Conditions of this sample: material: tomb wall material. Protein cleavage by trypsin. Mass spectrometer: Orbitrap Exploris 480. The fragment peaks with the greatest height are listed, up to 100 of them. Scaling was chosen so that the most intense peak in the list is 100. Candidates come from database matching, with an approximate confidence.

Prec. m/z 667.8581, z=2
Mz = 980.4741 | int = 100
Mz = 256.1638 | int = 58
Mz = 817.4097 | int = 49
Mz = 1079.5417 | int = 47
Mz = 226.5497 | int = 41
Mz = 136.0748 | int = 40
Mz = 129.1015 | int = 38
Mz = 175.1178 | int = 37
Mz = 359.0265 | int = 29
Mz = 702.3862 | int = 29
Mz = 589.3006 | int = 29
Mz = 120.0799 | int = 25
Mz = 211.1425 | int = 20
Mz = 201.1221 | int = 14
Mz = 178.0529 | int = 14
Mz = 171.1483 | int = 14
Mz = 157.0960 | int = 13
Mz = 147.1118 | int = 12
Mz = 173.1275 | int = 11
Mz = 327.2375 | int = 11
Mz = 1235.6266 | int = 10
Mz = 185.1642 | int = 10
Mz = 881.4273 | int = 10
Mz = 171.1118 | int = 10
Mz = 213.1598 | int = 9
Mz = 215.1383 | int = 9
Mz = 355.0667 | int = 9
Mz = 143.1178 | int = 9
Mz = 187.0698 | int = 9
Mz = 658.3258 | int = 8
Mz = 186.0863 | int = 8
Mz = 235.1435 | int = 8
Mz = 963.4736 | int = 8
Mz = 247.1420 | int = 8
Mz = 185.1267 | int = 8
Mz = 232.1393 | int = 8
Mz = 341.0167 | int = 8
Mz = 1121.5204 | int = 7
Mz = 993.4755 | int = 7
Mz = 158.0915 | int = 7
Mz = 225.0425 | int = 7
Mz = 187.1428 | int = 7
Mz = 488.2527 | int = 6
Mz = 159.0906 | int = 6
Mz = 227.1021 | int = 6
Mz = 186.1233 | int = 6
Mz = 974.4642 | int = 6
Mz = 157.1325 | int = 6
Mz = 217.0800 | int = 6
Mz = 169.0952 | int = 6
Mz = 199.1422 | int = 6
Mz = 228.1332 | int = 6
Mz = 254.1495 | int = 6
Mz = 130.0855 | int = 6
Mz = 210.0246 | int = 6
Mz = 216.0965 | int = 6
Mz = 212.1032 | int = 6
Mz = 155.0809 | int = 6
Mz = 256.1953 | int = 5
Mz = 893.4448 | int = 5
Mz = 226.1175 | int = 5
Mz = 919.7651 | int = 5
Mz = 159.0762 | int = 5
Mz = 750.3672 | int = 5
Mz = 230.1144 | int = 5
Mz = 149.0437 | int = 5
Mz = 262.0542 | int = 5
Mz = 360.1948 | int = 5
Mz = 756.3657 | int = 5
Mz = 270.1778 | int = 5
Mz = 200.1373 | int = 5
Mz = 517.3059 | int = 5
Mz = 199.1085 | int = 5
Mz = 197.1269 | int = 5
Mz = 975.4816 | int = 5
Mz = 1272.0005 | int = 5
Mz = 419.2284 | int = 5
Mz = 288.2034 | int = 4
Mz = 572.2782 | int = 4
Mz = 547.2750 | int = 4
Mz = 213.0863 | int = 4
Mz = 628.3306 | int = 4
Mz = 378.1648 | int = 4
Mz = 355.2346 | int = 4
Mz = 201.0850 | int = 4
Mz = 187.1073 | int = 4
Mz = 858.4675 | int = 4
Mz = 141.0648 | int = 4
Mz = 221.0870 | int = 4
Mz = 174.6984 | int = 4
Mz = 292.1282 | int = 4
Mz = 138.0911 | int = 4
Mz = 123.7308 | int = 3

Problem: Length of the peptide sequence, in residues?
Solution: Residues: 12.

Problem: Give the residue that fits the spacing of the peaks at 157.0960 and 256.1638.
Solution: That is a gap of 99.0678, so it matches valine (V) (residue mass 99.0684).

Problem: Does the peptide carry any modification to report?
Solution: The answer is no.

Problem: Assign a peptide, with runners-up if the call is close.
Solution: VGVVYDITQQGR
Assignment confidence: 0.99

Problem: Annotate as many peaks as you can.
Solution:
ion	m/z
a2	129.1015
immonium Y	136.0748
b2	157.0960
y1-NH3	158.0915
internal VV-CO	171.1483
y1	175.1178
internal QG	186.0863
internal IT-CO	187.1428
internal IT-H2O	197.1269
internal VV	199.1422
internal IT	215.1383
y2	232.1393
b3	256.1638
a4	327.2375
b4	355.2346
y3	360.1948
internal VYD	378.1648
internal GVVY	419.2284
y4	488.2527
y5-NH3	572.2782
y5	589.3006
y6	702.3862
y7	817.4097
y8	980.4741
y9	1079.5417
y11	1235.6266

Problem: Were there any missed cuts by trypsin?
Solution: No, none.

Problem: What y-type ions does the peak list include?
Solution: y1, y2, y3, y4, y5, y6, y7, y8, y9 and y11.

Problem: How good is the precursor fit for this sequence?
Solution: A theoretical m/z of 667.8568 puts the error at +2.0 ppm.